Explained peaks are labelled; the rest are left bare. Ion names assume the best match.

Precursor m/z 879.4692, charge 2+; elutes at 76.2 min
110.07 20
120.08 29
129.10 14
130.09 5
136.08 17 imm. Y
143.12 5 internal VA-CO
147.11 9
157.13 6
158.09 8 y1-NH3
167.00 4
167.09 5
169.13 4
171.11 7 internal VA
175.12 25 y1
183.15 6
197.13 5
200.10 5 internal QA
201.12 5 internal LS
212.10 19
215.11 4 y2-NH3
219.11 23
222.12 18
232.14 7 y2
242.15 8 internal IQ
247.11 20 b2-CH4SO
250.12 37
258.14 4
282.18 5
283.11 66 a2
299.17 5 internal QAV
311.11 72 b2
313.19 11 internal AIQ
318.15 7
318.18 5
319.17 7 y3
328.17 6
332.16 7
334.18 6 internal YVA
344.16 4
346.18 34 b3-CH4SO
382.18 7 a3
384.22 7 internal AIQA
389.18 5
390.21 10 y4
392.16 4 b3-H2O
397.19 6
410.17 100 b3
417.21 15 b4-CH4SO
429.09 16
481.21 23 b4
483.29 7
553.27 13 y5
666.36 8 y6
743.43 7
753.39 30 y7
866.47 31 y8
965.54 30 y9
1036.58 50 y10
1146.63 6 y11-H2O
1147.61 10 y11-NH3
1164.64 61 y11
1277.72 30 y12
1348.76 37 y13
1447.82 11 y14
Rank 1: M(ox)YVAIQAVLSLYASGR (99%)
Modifications: oxidation on M1 | Elemental formula: C79H128N20O23S | Precursor error: +3.2 ppm | Intensity explained: 74% | Backbone bonds with an ion: 14 of 15 | Order taken from the database: M1-Y2

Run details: The sample originates from Homo sapiens. The sample: clinical group: histologically normal; time: adult; material: monocytes; extract: SDS-PAGE gel protein fractionation; method: gel fractionation, LTQ Orbitrap Velos; fraction: 11. Frag. method: HCD.